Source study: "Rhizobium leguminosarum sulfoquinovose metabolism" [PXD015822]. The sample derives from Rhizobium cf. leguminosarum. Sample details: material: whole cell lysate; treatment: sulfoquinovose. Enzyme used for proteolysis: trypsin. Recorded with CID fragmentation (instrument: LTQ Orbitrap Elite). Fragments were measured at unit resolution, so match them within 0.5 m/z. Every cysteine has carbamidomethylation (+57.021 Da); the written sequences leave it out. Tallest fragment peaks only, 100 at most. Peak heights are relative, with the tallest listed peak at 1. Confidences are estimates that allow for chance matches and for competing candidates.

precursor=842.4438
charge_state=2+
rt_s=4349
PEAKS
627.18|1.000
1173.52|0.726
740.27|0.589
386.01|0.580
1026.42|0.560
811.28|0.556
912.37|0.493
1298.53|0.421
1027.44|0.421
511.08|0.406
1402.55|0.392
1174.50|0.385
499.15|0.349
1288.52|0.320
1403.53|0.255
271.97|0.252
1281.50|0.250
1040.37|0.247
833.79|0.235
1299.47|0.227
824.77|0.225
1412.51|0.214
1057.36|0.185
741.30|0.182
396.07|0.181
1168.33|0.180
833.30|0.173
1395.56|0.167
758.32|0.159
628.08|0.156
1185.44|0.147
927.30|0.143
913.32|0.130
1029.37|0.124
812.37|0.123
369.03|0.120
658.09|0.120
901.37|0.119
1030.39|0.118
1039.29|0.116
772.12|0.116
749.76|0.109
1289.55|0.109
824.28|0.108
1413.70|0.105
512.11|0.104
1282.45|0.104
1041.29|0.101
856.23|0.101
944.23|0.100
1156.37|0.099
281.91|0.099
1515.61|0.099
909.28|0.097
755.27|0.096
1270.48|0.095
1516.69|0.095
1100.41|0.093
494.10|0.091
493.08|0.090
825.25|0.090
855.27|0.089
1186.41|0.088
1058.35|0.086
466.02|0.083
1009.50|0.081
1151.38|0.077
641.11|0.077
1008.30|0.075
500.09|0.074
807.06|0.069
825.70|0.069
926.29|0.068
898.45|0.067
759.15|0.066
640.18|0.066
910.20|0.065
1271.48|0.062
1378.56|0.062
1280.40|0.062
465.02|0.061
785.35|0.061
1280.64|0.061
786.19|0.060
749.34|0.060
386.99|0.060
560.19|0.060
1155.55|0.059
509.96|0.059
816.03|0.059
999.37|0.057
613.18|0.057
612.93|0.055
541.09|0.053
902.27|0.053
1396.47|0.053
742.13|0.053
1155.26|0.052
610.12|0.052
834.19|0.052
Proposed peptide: PALNDFNTALQINPR (prob. 0.99)
PTMs: none | Molecular formula: C74H118N22O23 | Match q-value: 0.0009
Peak identities:
y2 271.97
b3 281.91
y3-NH3 369.03
y3 386.01
y3 iso1 386.99
b4 396.07
b5-H2O 493.08
b5-NH3 494.10
y4 499.15
y4 iso1 500.09
b5 511.08
b5 iso1 512.11
y5-NH3 610.12
y5 627.18
y5 iso1 628.08
b6-H2O 640.18
b6-NH3 641.11
b6 658.09
y6 740.27
y6 iso1 741.30
y13-H2O 2+ 749.34
b7-NH3 755.27
y13 2+ 758.32
b7 772.12
y7 811.28
y7 iso1 812.37
p-H2O 2+ 833.30
b8-H2O 855.27
b8-NH3 856.23
y8 912.37
y8 iso1 913.32
b9-H2O 926.29
b9-NH3 927.30
b9 944.23
y9 1026.42
y9 iso1 1027.44
a10 1029.37
b10-H2O 1039.29
b10-NH3 1040.37
b10-NH3 iso1 1041.29
b10 1057.36
b10 iso1 1058.35
y10-H2O 1155.55
b11-NH3 1168.33
y10 1173.52
y10 iso1 1174.50
b11 1185.44
b11 iso1 1186.41
y11-H2O or a12 1270.48
b12-H2O 1280.64
b12-NH3 1281.50
b12-NH3 iso1 1282.45
y11 1288.52
y11 iso1 1289.55
b12 1298.53
b12 iso1 1299.47
b13-NH3 1395.56
b13-NH3 iso1 1396.47
y12 1402.55
y12 iso1 1403.53
b13 1412.51
b13 iso1 1413.70
y13 1515.61
y13 iso1 1516.69